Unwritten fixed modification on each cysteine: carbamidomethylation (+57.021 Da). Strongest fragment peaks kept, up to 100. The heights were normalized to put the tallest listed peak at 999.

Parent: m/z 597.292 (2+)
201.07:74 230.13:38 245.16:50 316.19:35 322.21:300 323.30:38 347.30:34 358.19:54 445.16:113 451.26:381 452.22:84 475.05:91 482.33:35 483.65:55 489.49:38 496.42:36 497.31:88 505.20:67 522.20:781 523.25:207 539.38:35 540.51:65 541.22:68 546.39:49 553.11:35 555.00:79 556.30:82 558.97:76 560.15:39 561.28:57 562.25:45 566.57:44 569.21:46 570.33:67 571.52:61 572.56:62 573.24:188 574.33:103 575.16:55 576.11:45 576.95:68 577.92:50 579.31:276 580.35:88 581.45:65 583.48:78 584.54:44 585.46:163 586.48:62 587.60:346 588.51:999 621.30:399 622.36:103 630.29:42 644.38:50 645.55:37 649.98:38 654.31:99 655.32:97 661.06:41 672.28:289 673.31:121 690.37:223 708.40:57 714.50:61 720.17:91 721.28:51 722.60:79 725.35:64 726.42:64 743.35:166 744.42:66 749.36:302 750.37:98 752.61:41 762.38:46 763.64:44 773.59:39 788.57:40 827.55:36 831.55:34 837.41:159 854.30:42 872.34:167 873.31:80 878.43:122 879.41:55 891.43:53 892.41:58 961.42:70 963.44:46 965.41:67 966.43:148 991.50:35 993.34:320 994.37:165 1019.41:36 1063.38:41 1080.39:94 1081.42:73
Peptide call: LSDEQVAEFR
Match confidence: 0.99
PTMs: none
Molecular formula: C51H80N14O19
Calculated mass: 1192.5724 Da
Share of listed intensity explained: 57%
Cleavages seen: 9 of 9
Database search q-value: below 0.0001
From protein: Calmodulin-like protein 3 (CGI_10011301, K1QRR1)
Position in protein: 9-18
Residues whose order the peaks leave open: none
Fragment assignments: 322.21 = y2, 451.26 = y3, 522.20 = y4, 621.30 = y5, 749.36 = y6, 878.43 = y7, 993.34 = y8, 497.31 = y8++, 1080.39 = y9, 201.07 = b2, 316.19 = b3, 445.16 = b4, 573.24 = b5, 672.28 = b6, 743.35 = b7, 872.34 = b8, 1019.41 = b9, 505.20 = y4-NH3, 654.31 = b6-H2O, 725.35 = b7-H2O, 854.30 = b8-H2O, 588.51 = parent-H2O++, 452.22 = y3 isotope, 523.25 = y4 isotope, 622.36 = y5 isotope, 673.31 = b6 isotope, 744.42 = b7 isotope, 750.37 = y6 isotope, 873.31 = b8 isotope, 879.41 = y7 isotope, 994.37 = y8 isotope, 1081.42 = y9 isotope

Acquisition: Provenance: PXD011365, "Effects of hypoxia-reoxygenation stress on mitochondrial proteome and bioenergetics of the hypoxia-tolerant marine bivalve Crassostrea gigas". The sample was taken from Magallana gigas. Sample details: material: gill mitochondria; extract: phosphoprotein-enriched mitochondrial proteins. The peptides come from proteins digested with trypsin. Fragment tolerance: 0.5 m/z.